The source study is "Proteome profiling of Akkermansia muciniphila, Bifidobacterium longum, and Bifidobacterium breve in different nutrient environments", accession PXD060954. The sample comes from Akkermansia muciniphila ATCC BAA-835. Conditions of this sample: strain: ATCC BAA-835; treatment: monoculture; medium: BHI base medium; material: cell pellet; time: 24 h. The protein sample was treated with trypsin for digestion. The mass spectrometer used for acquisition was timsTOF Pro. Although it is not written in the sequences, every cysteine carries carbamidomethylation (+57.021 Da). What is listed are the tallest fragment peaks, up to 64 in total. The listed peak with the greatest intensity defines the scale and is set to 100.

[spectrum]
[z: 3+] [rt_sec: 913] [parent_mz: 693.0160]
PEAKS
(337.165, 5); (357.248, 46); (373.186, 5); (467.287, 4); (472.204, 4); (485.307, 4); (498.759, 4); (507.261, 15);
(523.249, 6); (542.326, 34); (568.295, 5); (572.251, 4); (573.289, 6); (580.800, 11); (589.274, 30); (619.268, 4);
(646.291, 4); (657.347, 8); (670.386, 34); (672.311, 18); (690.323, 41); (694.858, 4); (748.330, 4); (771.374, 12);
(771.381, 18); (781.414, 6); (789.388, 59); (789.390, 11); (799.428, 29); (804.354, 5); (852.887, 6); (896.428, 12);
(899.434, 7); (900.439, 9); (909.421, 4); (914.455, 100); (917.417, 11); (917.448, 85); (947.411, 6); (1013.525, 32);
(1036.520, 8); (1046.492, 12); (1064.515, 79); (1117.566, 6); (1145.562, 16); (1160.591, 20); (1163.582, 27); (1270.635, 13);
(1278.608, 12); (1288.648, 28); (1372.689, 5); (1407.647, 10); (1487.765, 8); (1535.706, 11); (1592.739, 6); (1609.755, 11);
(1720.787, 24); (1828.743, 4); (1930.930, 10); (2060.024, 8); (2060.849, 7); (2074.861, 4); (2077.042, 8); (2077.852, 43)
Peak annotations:
  357.248 y3
  472.204 int. VDEQ
  485.307 y4
  507.261 y9²⁺
  542.326 y5
  572.251 b5-NH3
  573.289 b10-H2O²⁺
  580.800 y10²⁺
  589.274 b5
  670.386 y6
  672.311 b6-H2O
  690.323 b6
  771.381 b7-H2O
  781.414 y7-H2O
  789.390 b7
  799.428 y7
  899.434 b8-H2O
  909.421 b16²⁺
  914.455 y8
  917.448 b8
  1013.525 y9
  1036.520 a9
  1064.515 b9
  1145.562 b10-H2O
  1160.591 y10
  1163.582 b10
  1270.635 y11-H2O
  1278.608 b11
  1288.648 y11
  1407.647 b12
  1535.706 b13
  1592.739 b14
  1720.787 b15
  1930.930 b17
  2077.042 p
Assignment: KNNTMTVQFVDEQGQPIK
Probability correct: 99%
Elemental formula: C89H145N25O30S; Monoisotopic mass: 2076.0310 Da; Cleavages seen: 13 of 17; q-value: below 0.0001; Species: Akkermansia muciniphila; Order not fixed by the main ion series: K1-M5